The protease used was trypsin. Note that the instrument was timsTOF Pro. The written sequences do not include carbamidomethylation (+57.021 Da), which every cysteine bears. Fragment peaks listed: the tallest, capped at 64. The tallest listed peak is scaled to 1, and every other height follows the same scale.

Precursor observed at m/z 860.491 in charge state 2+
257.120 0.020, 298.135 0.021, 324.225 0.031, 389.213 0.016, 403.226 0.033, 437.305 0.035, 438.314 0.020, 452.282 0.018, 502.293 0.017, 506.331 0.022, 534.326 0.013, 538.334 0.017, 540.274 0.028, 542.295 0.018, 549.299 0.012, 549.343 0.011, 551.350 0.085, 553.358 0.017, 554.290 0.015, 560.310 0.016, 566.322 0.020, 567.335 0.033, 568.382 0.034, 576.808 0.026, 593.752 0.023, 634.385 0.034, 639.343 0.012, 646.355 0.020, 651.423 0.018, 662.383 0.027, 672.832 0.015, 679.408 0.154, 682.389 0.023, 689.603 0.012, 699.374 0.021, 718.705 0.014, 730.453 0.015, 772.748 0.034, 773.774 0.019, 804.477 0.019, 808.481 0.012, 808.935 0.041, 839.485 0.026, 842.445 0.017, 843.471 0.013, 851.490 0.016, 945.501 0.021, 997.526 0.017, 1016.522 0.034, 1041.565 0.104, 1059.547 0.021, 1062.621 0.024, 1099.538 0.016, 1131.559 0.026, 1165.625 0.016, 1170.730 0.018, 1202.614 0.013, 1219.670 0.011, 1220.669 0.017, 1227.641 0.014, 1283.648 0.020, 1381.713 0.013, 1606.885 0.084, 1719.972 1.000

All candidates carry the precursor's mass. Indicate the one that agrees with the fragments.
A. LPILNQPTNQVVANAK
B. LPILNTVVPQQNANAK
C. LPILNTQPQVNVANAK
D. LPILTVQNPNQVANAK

A

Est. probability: 0.99
Peak identities: 257.120 internal ANA; 324.225 b3; 403.226 y4; 437.305 b4; 502.293 y5; 534.326 b5-NH3; 540.274 internal PTNQV; 551.350 b5; 566.322 internal PILNQ; 576.808 y11-NH3^2+; 639.343 internal PTNQVV; 662.383 b6-NH3; 679.408 b6; 843.471 y8; 851.490 precursor-H2O^2+; 1041.565 y10; 1283.648 y12; 1606.885 y15